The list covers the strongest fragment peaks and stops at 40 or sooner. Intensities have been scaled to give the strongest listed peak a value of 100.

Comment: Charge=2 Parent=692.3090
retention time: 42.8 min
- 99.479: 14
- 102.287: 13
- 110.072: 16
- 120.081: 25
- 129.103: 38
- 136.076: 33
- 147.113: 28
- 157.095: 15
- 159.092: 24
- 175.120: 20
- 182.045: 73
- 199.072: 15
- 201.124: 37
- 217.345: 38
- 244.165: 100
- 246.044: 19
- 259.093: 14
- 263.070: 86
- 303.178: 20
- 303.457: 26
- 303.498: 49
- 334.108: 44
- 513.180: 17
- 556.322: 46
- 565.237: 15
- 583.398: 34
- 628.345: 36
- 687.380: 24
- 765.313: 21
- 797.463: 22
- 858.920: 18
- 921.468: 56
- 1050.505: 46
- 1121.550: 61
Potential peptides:
* DM[Oxidation]AESFSNEIPK, probability 99%
Modifications: oxidation on M2
Calculated monoisotopic mass: 1382.6024 Da
Mass error: +0.8 ppm
Backbone bonds with an ion: 5 of 11
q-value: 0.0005
Order not fixed by the main ion series: D1-M2, S5-I10
Fragment annotation: imm. F at 120.081 | y1-H2O at 129.103 | y1 at 147.113 | b2-CH4SO at 199.072 | y2 at 244.165 | b2 at 263.070 | b3 at 334.108 | y8 at 921.468 | y9 at 1050.505 | y10 at 1121.550

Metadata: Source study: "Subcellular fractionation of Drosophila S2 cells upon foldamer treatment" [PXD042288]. The sample was obtained from Drosophila melanogaster. Sample conditions: material: cultured cells; medium: Schneider's Drosophila medium; time: 48 h. Peptides were generated by digestion with trypsin. The instrument was Q Exactive HF, and the fragmentation method was HCD.